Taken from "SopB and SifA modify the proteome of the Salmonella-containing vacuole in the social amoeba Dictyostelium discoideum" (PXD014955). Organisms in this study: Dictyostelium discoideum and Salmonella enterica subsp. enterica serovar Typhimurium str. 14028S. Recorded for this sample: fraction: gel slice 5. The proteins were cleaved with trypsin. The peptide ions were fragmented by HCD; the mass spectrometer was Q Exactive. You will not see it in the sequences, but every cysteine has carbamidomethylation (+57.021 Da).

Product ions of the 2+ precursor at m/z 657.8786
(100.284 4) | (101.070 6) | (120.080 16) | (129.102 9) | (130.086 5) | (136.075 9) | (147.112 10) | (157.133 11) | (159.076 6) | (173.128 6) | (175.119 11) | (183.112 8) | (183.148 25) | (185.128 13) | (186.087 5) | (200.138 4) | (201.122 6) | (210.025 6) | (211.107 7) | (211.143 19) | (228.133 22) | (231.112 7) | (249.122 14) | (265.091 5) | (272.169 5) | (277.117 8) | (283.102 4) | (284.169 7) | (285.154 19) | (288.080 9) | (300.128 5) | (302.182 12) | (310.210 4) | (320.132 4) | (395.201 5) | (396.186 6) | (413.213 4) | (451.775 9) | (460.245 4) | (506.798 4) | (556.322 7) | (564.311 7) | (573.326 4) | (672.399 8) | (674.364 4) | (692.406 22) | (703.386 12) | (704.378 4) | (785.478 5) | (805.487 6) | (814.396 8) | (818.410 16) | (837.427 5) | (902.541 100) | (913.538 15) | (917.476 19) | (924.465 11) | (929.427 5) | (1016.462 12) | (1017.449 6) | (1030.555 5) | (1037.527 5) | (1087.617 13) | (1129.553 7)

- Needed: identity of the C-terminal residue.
  Arginine [R].

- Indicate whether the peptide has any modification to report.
  Nope.

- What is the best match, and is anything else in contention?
  * LNGQPIGSFLIR: 99%

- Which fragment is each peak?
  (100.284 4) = ? | (101.070 6) = imm Q | (120.080 16) = imm F | (129.102 9) = ? | (130.086 5) = ? | (136.075 9) = ? | (147.112 10) = ? | (157.133 11) = ? | (159.076 6) = ? | (173.128 6) = ? | (175.119 11) = y1 | (183.112 8) = ? | (183.148 25) = ? | (185.128 13) = ? | (186.087 5) = ? | (200.138 4) = a2 | (201.122 6) = ? | (210.025 6) = ? | (211.107 7) = b2-NH3 | (211.143 19) = ? | (228.133 22) = b2 | (231.112 7) = ? | (249.122 14) = ? | (265.091 5) = ? | (272.169 5) = ? | (277.117 8) = ? | (283.102 4) = ? | (284.169 7) = ? | (285.154 19) = b3 | (288.080 9) = ? | (300.128 5) = int(NGQ) | (302.182 12) = ? | (310.210 4) = ? | (320.132 4) = ? | (395.201 5) = b4-H2O | (396.186 6) = b4-NH3 | (413.213 4) = b4 | (451.775 9) = y8²⁺ | (460.245 4) = ? | (506.798 4) = y9-H2O²⁺ | (556.322 7) = ? | (564.311 7) = ? | (573.326 4) = ? | (672.399 8) = ? | (674.364 4) = ? | (692.406 22) = y6 | (703.386 12) = ? | (704.378 4) = ? | (785.478 5) = ? | (805.487 6) = y7 | (814.396 8) = ? | (818.410 16) = ? | (837.427 5) = ? | (902.541 100) = y8 | (913.538 15) = ? | (917.476 19) = ? | (924.465 11) = ? | (929.427 5) = ? | (1016.462 12) = ? | (1017.449 6) = ? | (1030.555 5) = ? | (1037.527 5) = ? | (1087.617 13) = y10 | (1129.553 7) = ?

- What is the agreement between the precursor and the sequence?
  The calculated m/z is 657.8801, so the error is -2.2 ppm.

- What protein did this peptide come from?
  Dual specificity protein kinase shkC (shkC, Q54Y55, Dictyostelium discoideum), residues 410 to 421.